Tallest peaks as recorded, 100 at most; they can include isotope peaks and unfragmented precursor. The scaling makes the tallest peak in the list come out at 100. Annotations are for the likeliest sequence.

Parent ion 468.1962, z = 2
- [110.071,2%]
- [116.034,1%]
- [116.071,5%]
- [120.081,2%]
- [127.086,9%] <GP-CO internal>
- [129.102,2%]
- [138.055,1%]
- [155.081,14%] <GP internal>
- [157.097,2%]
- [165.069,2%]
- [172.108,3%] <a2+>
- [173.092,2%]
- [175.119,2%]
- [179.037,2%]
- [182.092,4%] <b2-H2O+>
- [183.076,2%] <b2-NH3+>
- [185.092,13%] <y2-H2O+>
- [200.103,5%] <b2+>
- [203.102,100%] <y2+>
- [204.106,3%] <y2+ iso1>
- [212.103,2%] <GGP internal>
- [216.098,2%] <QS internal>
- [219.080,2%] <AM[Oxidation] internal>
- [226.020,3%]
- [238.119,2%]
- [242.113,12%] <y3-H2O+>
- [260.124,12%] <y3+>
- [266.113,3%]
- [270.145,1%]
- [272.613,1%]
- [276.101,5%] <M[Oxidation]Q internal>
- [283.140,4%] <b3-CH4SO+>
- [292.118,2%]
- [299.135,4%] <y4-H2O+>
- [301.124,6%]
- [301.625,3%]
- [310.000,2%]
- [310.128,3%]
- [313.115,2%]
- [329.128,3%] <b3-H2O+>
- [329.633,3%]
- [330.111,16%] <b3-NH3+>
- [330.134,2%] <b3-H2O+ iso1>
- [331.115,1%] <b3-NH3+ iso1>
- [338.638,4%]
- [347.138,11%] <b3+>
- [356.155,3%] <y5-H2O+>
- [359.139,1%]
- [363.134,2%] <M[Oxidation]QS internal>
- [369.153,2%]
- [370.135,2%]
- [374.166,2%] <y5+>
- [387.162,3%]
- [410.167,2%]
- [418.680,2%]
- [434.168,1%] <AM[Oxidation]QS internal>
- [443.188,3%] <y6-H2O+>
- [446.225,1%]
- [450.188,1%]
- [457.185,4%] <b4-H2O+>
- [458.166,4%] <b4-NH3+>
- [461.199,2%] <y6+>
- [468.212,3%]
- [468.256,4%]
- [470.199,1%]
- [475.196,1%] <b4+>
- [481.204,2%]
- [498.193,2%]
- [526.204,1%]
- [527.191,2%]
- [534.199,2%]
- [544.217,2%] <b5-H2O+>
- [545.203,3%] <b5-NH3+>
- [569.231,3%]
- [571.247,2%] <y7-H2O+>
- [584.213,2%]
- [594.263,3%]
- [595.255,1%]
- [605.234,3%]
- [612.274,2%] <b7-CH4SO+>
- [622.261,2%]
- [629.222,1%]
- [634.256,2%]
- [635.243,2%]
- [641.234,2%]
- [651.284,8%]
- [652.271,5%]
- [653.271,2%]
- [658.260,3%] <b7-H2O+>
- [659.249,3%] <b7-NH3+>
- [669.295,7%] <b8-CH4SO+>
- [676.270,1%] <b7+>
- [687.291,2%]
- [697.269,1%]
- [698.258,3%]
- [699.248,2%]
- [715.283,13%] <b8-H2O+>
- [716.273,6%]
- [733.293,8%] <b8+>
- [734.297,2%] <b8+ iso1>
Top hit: QAM[Oxidation]QSGGGPS - very strong
Mods: oxidation on M3
Formula: C35H58N12O16S
Explained intensity: 68%
Cleavages seen: 6 of 9

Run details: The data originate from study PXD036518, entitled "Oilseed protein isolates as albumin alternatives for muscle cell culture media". The sample: organism: Brassica napus; material: rapeseed protein isolate; extract: alkaline extraction, acid precipitation, soluble at pH 7.2, ultrafiltration 3 kDa. Digestion: trypsin. Instrument: Orbitrap Exploris 480 (fragmentation by HCD).